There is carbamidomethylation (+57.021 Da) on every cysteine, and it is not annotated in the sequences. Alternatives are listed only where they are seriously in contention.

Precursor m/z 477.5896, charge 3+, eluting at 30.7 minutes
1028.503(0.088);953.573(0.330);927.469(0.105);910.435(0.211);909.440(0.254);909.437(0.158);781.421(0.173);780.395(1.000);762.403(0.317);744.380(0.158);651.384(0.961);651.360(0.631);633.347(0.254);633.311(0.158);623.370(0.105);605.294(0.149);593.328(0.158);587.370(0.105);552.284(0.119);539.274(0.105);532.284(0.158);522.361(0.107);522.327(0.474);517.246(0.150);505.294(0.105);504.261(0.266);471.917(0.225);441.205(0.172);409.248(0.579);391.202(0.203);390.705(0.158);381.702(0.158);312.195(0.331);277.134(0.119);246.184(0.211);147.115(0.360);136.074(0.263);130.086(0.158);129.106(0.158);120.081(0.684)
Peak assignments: 120.081 -> F immonium, 129.106 -> y1-H2O, 130.086 -> y1-NH3, 136.074 -> Y immonium, 147.115 -> y1, 246.184 -> y2, 381.702 -> b6-H2O++, 390.705 -> b6++, 391.202 -> b3, 409.248 -> y3, 471.917 -> prec-NH3+++, 505.294 -> y4-NH3, 522.327 -> y4, 623.370 -> a5, 633.347 -> b5-H2O, 651.360 -> b5, 651.384 -> y5, 762.403 -> b6-H2O, 780.395 -> b6, 909.437 -> b7, 910.435 -> y7-NH3, 927.469 -> y7
Candidates, best first:
1. FKDIFEEIYVK, 0.99
Modifications: none; Formula: C70H103N13O19; Calculated mass: 1429.7493 Da; Backbone bonds with an ion: 8 of 10; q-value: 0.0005; Observed mass: 1429.747 Da

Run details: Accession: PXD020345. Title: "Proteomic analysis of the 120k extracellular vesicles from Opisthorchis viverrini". Taxonomy: Opisthorchis viverrini. Sample conditions: material: 120k extracellular vesicles from adult worm excretory/secretory products; medium: RPMI 1640 with 1% glucose; extract: intravesicular cargo proteins (sonication release); fraction: gel slice 3. Digestion: trypsin. Note that the instrument was TripleTOF 6600.